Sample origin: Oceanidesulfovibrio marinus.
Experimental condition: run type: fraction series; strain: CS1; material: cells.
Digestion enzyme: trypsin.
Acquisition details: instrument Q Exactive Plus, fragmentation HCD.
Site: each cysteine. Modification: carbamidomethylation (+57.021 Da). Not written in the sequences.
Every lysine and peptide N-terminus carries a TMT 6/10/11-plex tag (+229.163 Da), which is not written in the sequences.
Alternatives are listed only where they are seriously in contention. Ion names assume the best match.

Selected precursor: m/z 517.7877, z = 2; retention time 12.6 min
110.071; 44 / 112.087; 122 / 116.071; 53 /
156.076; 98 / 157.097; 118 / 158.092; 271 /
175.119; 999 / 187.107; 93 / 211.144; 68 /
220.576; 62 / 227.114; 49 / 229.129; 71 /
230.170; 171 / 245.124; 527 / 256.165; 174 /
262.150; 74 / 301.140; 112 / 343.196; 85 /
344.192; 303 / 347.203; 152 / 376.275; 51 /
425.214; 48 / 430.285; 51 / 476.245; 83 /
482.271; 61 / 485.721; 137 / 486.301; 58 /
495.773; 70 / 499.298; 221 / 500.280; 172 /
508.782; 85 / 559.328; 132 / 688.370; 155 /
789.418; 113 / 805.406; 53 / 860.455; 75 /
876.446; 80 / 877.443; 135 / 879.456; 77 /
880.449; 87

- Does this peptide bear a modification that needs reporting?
  Nope.

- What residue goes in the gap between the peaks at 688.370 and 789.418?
  Gap: 101.048 | Match: threonine (T) | Residue mass: 101.048

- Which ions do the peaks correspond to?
  y1 175.119
y1-NH3 158.092
intact tag 230.170
b4 688.370
y3 347.203
b3 559.328
immonium R-NH3 112.087
b5 789.418
precursor-H2O++ 508.782
y4 476.245
b6 860.455
y2-NH3 229.129
b2 430.285

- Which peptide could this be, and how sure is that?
  SLEETAR
Conf.: 99%

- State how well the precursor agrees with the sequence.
  +0.2 ppm, based on a calculated m/z of 517.7876.